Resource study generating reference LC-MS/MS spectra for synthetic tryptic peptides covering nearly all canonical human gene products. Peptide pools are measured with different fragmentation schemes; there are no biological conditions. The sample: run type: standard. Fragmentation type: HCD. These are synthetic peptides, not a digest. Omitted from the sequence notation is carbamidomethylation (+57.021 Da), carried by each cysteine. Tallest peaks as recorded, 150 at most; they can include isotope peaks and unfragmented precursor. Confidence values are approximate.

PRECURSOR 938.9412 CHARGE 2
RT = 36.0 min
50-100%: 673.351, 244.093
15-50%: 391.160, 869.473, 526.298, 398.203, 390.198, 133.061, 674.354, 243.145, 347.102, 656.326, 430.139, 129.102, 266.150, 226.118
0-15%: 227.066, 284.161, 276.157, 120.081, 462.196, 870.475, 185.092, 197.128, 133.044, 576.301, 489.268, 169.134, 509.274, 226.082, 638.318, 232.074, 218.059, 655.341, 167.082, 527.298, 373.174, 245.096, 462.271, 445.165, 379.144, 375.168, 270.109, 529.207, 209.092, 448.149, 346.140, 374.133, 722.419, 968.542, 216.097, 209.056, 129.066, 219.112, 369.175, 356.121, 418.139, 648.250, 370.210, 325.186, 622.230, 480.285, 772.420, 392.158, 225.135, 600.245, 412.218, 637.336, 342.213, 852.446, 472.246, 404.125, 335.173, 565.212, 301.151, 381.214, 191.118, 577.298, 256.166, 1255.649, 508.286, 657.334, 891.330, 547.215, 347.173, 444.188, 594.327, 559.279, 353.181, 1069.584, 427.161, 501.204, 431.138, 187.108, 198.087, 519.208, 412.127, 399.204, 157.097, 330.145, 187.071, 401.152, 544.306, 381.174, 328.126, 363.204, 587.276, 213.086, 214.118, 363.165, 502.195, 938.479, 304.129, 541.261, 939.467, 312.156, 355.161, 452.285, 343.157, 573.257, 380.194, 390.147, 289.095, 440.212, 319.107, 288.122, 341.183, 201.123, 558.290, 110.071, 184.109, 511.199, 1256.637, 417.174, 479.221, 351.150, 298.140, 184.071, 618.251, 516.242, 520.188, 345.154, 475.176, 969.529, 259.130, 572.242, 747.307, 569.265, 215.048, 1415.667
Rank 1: DQFACGETVPVPSVNKE (0.99)
Theoretical neutral mass: 1875.8673 Da; Precursor error: +0.3 ppm; Share of listed intensity explained: 71%; Cleavages seen: 13 of 16; Stretches of unproven order: D1-Q2, G6-E7, K16-E17
Matched peaks: 276.16 (y2); 390.20 (y3); 489.27 (y4); 576.30 (y5); 673.35 (y6); 772.42 (y7); 869.47 (y8); 968.54 (y9); 1069.58 (y10); 1255.65 (y12); 244.09 (b2); 391.16 (b3); 462.20 (b4); 622.23 (b5); 259.13 (y2-NH3); 373.17 (y3-NH3); 472.25 (y4-NH3); 558.29 (y5-H2O); 559.28 (y5-NH3); 655.34 (y6-H2O); 656.33 (y6-NH3); 852.45 (y8-NH3); 526.30 (y10-H2O^2); 226.08 (b2-H2O); 227.07 (b2-NH3); 374.13 (b3-NH3); 444.19 (b4-H2O); 891.33 (b8-H2O); 216.10 (a2); 363.17 (a3); 157.10 (int. PS-CO); 167.08 (int. PS-H2O); 169.13 (int. VP-CO); 185.09 (int. PS); 187.07 (int. GE); 187.11 (int. SV); 191.12 (int. FA-CO); 197.13 (int. VP); 201.12 (int. TV); 214.12 (int. VN); 218.06 (int. CG); 219.11 (int. FA); 232.07 (int. AC); 243.15 (int. NK); 266.15 (int. VPS-H2O); 284.16 (int. VPS); 289.10 (int. ACG); 301.15 (int. SVN); 342.21 (int. VNK); 347.10 (int. CGE); 347.17 (int. QFA); 379.14 (int. FAC); 381.21 (int. PVPS); 398.20 (int. PSVN); 418.14 (int. ACGE); 448.15 (int. CGET); 480.29 (int. PVPSV); 594.33 (int. PVPSVN); 120.08 (imm(F)); 133.04 (imm(C(cam))); 245.10 (b2 isotope); 399.20 (int. PSVN isotope); 657.33 (y6-NH3 isotope); 674.35 (y6 isotope); 870.48 (y8 isotope)